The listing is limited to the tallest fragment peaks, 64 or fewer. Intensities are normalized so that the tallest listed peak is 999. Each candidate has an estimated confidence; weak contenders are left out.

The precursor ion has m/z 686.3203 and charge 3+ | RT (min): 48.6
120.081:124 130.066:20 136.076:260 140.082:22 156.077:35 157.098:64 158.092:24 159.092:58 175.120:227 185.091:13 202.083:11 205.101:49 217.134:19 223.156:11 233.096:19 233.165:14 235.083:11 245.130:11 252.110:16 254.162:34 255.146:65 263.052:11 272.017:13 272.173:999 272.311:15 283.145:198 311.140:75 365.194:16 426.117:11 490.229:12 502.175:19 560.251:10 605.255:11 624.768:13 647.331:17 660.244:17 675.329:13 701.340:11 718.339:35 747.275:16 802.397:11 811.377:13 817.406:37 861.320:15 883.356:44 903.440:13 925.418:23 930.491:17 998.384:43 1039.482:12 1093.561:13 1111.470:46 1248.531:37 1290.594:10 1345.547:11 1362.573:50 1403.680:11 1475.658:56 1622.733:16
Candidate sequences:
  YFLNHIDQTTTWQDPR with a sodium ion in place of a proton (+21.982 Da) (unlocalised) [90%]
Species: Homo sapiens
Peak labels:
120.081 → Imm-F
136.076 → Imm-Y
158.092 → y1-NH3
159.092 → Imm-W
175.120 → y1
252.110 → int. NH
254.162 → y2-H2O
255.146 → y2-NH3
272.173 → y2
283.145 → a2
311.140 → b2
365.194 → int. LNH
490.229 → int. TTTW
647.331 → a5
675.329 → b5
701.340 → y5
802.397 → y6
903.440 → y7
925.418 → b7

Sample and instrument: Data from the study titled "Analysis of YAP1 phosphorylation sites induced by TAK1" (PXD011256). The biological material was derived from Homo sapiens. The sample: strain: HEK293T; material: cells; genotype: Flag-YAP with HA-TAK1 overexpression; extract: anti-Flag immunoprecipitate (YAP). Cleaved with trypsin. Fragment spectra were generated by HCD and measured on LTQ Orbitrap Elite.